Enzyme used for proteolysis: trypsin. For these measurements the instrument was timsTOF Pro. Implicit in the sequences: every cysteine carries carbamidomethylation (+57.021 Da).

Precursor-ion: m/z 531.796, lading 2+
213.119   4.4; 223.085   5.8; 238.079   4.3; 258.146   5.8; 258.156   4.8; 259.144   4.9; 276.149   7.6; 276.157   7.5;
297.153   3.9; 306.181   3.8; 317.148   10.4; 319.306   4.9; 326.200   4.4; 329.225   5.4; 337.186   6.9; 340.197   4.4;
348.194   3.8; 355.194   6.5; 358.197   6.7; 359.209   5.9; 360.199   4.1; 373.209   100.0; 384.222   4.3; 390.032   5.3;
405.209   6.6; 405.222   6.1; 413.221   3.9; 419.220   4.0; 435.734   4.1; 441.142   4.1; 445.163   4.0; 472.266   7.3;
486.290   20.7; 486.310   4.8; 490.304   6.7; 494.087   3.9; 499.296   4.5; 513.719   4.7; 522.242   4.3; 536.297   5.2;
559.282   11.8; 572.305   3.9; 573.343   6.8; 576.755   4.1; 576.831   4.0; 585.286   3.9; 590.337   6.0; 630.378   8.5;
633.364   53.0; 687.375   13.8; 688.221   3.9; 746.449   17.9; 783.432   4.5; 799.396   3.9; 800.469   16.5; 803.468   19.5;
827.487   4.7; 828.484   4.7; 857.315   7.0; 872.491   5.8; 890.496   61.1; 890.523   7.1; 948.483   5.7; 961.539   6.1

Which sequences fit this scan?
TASGIFLPEK (very strong, 99%)

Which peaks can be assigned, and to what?
258.146 is y2-H2O, 276.157 is y2, 317.148 is b4, 355.194 is y3-H2O, 373.209 is y3, 472.266 is y9-H2O 2+, 486.290 is y4, 559.282 is b6-H2O, 633.364 is y5, 746.449 is y6, 803.468 is y7, 872.491 is y8-H2O, 890.496 is y8, 961.539 is y9

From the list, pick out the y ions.
y2, y3, y4, y5, y6, y7, y8 and y9.

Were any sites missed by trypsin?
None present.

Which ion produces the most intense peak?
mz=373.209; ion=y3; description=the last 3 residues (PEK), charge 1+